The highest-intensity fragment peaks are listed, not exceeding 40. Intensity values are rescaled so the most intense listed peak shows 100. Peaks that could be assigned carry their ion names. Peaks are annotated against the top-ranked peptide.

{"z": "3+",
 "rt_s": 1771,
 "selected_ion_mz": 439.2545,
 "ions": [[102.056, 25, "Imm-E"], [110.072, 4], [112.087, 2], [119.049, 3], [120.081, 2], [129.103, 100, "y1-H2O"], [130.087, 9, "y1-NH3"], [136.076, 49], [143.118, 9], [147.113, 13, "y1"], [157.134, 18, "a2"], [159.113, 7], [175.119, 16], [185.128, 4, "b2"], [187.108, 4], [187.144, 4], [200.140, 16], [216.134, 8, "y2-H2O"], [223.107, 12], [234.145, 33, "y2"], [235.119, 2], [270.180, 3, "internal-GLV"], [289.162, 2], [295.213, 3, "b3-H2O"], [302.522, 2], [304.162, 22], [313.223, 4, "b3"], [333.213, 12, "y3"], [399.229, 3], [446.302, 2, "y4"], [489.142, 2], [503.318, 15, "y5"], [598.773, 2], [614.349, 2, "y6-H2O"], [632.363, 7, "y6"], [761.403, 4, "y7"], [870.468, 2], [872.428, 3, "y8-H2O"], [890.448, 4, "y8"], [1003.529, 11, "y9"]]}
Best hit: LAKLEEEGLVSK, firm
Formula: C58H102N14O20 | Calculated monoisotopic mass: 1314.7395 Da | Error: +1.7 ppm | Explained intensity: 62% | Cleavages seen: 10 of 11 | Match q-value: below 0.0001 | Neutral mass: 1314.742 Da | Residues whose order the peaks leave open: L1-A2

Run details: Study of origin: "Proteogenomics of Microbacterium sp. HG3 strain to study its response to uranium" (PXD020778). Sampled organism(s): Microbacterium sp. Sample conditions: strain: HG3. Proteins were subjected to digestion with trypsin. Measured on Q Exactive HF.